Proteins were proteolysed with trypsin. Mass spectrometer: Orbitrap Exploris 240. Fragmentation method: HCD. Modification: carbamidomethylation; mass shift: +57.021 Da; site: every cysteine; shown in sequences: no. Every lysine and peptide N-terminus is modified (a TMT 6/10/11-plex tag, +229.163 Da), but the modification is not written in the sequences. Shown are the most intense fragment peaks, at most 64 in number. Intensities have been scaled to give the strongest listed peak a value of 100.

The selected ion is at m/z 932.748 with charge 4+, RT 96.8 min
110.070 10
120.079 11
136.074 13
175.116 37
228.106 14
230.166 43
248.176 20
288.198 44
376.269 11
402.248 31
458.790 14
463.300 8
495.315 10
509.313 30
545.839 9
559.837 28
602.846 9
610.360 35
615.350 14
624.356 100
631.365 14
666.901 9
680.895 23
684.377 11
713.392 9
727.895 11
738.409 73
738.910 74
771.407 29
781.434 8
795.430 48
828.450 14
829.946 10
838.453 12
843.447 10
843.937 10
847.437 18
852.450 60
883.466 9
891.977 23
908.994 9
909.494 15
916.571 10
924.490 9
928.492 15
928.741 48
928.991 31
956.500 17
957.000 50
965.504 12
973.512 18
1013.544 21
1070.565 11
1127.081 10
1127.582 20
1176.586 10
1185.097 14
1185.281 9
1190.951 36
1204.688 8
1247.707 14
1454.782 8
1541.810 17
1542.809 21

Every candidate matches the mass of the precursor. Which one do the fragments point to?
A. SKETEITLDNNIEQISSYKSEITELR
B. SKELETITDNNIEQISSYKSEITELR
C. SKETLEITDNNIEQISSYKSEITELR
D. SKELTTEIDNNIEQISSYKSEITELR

D; SKELTTEIDNNIEQISSYKSEITELR. The b and y ions that match come to 21 for A, 21 for B, 20 for C and 25 for D.

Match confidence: very strong, 99%
Peaks accounted for: {"175.116": "y1", "288.198": "y2", "631.365": "y5", "847.437": "y7", "1204.688": "y8", "602.846": "y8++", "684.377": "y9++", "1454.782": "y10", "727.895": "y10++", "1541.810": "y11", "771.407": "y11++", "891.977": "y13++", "956.500": "y14++", "1127.081": "y17++", "402.248": "b3++", "916.571": "b4", "458.790": "b4++", "509.313": "b5++", "559.837": "b6++", "1247.707": "b7", "624.356": "b7++", "680.895": "b8++", "738.409": "b9++", "795.430": "b10++", "852.450": "b11++", "908.994": "b12++", "973.512": "b13++", "1185.281": "b25+++", "883.466": "y13-NH3++", "615.350": "b7-H2O++", "843.447": "b11-H2O++", "843.937": "b11-NH3++", "928.492": "prec-NH3++++", "136.074": "Imm-Y", "230.166": "cleaved tag", "738.910": "b9++ iso1", "909.494": "b12++ iso1", "928.741": "prec-NH3++++ iso1", "928.991": "prec-NH3++++ iso2", "1127.582": "y17++ iso1", "1542.809": "y11 iso1"}